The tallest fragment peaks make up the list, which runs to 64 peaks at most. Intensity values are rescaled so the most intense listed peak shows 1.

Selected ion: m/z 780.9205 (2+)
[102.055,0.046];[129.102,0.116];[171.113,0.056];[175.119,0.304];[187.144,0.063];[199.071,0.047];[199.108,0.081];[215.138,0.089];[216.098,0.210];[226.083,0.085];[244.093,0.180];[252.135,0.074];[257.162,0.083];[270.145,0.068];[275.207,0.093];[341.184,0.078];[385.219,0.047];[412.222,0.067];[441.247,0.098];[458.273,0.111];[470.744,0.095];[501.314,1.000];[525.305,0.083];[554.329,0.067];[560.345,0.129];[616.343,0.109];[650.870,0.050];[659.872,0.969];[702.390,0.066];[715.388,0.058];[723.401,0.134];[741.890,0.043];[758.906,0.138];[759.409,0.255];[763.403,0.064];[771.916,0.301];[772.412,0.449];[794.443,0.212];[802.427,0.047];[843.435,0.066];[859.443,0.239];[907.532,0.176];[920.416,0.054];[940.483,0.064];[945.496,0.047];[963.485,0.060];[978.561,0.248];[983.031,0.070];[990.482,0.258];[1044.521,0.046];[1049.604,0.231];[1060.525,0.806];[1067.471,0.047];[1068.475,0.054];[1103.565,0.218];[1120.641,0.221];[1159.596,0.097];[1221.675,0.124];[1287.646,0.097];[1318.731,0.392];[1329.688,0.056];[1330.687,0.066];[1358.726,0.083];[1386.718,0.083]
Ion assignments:
| m/z | ion |
|---|---|
| 175.12 | y1 |
| 501.31 | y4 |
| 616.34 | y5 |
| 802.43 | y6 |
| 859.44 | y7 |
| 990.48 | y8 |
| 1103.57 | y9 |
| 215.14 | b2 |
| 458.27 | b4 |
| 702.39 | b6 |
| 945.50 | b8 |
| 1060.53 | b9 |
| 1159.60 | b10 |
| 1287.65 | b11 |
| 1386.72 | b12 |
| 257.16 | y2-NH3 |
| 385.22 | y3-NH3 |
| 441.25 | b4-NH3 |
| 554.33 | b5-NH3 |
| 187.14 | a2 |
| 1358.73 | a12 |
| 771.92 | precursor-H2O^2+ |
| 772.41 | precursor-NH3^2+ |
First choice: LTSRLMGWDVQVR (firm, 99%)
PTMs: none; Chemical formula: C68H113N21O19S; Error: +1.4 ppm; Matched intensity: 47%; Bond coverage: 10 of 12; Protein: Transcription termination/antitermination protein NusA (nusA, B2UQQ4); Protein positions: 332-344; Protein's organism: Akkermansia muciniphila; Residues whose order the peaks leave open: L1-T2, S3-R4

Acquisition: The sample analysed here came from Akkermansia muciniphila ATCC BAA-835. Sample details: strain: MucT (ATCC BAA-835); material: cells; medium: basal medium; treatment: vehicle control; time: 21 h. Peptides were produced with trypsin as the protease. MS2 spectra: HCD, acquired on Orbitrap Exploris 480.